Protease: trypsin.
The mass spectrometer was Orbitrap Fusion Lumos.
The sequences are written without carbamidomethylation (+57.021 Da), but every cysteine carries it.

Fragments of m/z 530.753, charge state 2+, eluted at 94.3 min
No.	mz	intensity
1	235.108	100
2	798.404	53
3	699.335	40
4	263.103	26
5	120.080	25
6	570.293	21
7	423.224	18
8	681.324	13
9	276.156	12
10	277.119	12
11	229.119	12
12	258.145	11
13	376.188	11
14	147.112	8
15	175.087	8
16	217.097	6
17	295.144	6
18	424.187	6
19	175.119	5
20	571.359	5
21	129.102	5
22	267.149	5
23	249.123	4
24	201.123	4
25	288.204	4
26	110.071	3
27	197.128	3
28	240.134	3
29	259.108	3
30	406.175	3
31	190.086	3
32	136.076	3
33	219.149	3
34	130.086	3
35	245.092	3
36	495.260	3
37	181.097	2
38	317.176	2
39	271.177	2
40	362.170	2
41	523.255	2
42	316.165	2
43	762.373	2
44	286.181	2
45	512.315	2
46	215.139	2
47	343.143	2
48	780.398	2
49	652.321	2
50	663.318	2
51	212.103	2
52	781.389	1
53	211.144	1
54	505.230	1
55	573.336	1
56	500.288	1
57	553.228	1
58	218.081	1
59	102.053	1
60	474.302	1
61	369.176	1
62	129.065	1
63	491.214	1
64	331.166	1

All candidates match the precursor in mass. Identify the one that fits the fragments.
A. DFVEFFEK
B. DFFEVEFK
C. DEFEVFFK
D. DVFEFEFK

DFVEFFEK (A). How many b and y ions does each candidate match? 9 for A, 4 for B, 1 for C and 6 for D.

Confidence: 99%
Fragment assignments: 235.108 = a2, 798.404 = y6, 699.335 = y5, 263.103 = b2, 120.080 = F immonium, 570.293 = y4, 423.224 = y3, 681.324 = y5-H2O, 276.156 = y2, 277.119 = EF internal, 229.119 = VE internal, 258.145 = y2-H2O, 376.188 = FVE internal, 147.112 = y1, 295.144 = FF internal, 424.187 = EFF internal, 129.102 = y1-H2O, 267.149 = FF-CO internal, 249.123 = EF-CO internal, 201.123 = VE-CO internal, 259.108 = EF-H2O internal, 406.175 = EFF-H2O internal, 130.086 = y1-NH3, 245.092 = b2-H2O, 362.170 = b3, 523.255 = FVEF internal, 780.398 = y6-H2O, 553.228 = EFFE internal, 491.214 = b4